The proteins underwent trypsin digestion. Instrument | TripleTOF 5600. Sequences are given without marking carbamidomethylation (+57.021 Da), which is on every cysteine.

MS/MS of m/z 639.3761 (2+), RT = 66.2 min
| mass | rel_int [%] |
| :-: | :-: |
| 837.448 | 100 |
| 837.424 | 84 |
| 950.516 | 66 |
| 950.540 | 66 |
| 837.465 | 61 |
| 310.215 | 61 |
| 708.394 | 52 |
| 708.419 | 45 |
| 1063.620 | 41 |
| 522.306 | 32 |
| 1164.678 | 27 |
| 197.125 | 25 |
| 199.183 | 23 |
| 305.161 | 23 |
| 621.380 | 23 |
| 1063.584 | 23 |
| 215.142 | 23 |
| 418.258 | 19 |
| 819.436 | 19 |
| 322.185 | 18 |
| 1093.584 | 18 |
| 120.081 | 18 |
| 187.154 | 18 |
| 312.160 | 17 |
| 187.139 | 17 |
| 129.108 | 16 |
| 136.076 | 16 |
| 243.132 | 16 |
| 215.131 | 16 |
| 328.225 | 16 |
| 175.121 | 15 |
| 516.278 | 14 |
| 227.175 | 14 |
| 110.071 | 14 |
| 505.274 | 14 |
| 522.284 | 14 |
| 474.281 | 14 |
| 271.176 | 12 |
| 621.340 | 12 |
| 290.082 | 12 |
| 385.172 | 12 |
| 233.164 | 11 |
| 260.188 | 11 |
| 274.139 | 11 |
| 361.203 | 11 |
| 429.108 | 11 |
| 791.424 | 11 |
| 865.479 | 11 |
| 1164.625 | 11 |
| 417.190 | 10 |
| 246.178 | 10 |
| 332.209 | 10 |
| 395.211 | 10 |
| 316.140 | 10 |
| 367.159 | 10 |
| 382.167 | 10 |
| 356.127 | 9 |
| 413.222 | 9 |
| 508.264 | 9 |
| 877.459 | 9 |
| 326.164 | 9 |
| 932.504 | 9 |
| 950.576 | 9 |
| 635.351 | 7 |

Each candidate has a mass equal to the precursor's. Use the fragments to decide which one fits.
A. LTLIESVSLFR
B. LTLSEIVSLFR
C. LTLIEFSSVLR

Answer: A
The counts of b and y ions that match are 11 for A, 9 for B and 8 for C.

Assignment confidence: confident
Assigned peaks:
Imm-F 120.081
y1 175.121
b2-H2O 197.125
int LI-CO 199.183
b2 215.142
int LI 227.175
int SVS 274.139
y2-NH3 305.161
b3-H2O 310.215
y2 322.185
b3 328.225
y4-NH3 505.274
y4 522.306
y5 621.380
y6 708.394
y7-H2O 819.436
y7 837.448
y8-H2O 932.504
y8 950.540
y9 1063.620
y10 1164.678